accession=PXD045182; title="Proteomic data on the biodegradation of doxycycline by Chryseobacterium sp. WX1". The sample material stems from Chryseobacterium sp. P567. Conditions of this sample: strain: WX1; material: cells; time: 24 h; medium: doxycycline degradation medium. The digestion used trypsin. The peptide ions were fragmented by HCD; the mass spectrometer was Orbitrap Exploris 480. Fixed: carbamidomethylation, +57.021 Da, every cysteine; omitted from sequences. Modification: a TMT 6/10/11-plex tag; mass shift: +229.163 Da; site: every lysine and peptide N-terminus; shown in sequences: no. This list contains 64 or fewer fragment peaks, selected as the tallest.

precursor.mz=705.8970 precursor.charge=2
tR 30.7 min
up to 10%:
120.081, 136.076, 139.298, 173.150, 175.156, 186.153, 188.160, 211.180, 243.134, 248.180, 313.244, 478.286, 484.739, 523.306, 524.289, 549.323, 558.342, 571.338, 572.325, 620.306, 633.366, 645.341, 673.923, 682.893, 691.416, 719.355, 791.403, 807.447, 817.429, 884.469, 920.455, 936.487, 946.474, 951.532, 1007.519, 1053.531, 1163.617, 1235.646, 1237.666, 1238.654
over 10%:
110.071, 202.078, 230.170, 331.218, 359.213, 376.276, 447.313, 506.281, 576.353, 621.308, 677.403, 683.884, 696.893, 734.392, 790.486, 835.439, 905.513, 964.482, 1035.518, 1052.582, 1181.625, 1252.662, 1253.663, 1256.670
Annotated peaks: 376.276 is y1 +K; 447.313 is y2 +A; 576.353 is y3 +Q(deam); 677.403 is y4 +T; 790.486 is y5 +L; 905.513 is y6 +D; 1052.582 is y7 +F; 359.213 is b1 +E; 506.281 is b2 +F; 621.308 is b3 +D; 734.392 is b4 +L; 835.439 is b5 +T; 964.482 is b6 +Q(deam); 1035.518 is b7 +A; 558.342 is y3-H2O; 817.429 is b5-H2O; 946.474 is b6-H2O; 331.218 is a1; 478.286 is a2; 807.447 is a5; 936.487 is a6; 1007.519 is a7; 696.893 is precursor-H2O++; 120.081 is F immonium; 230.170 is tag ion
Plausible peptides:
1. EFDLTQ(deam)AK, almost certain, 99%
PTMs: deamidation on Q6; Theoretical neutral mass: 1409.7808 Da; Mass error: -1.0 ppm; Intensity explained: 67%; Cleavages seen: 7 of 7; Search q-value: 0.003; Order taken from the database: none